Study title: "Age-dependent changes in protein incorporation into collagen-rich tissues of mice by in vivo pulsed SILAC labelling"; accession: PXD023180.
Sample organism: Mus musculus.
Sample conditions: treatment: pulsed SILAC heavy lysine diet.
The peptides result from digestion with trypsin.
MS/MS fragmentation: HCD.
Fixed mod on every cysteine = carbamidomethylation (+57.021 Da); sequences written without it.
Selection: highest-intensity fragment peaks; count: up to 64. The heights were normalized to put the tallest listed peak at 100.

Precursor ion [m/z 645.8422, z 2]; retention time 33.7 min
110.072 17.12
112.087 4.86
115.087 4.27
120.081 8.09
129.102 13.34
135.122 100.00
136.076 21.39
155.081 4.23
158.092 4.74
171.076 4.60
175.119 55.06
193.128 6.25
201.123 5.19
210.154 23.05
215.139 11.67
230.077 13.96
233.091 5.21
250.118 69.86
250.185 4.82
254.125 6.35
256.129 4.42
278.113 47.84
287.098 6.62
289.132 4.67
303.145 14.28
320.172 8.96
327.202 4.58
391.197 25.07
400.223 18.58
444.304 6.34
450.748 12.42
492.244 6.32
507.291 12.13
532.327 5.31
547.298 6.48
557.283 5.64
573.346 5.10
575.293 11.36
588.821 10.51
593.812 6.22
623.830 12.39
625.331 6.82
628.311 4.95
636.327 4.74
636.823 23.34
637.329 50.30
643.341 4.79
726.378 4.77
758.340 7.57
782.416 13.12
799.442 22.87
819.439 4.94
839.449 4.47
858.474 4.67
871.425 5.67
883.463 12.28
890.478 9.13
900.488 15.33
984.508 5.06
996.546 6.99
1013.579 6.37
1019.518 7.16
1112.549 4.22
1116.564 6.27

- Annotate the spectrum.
  250.118 [a2], 175.119 [y1], 637.329 [parent-NH3²⁺], 278.113 [b2], 391.197 [b3], 799.442 [y6], 136.076 [imm(Y)], 400.223 [y6²⁺], 900.488 [y7], 782.416 [y6-NH3], 450.748 [y7²⁺], 883.463 [y7-NH3], 507.291 [y8²⁺], 215.139 [internal-IT], 588.821 [y9²⁺], 996.546 [y8-NH3], 625.331 [internal-PEELR], 1013.579 [y8], 444.304 [y3], 492.244 [b4], 1116.564 [b9], 573.346 [y4], 112.087 [imm(R-NH3)], 158.092 [y1-NH3]

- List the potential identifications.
  NYITPEELRR (very high)

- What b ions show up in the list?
  b2, b3, b4 and b9.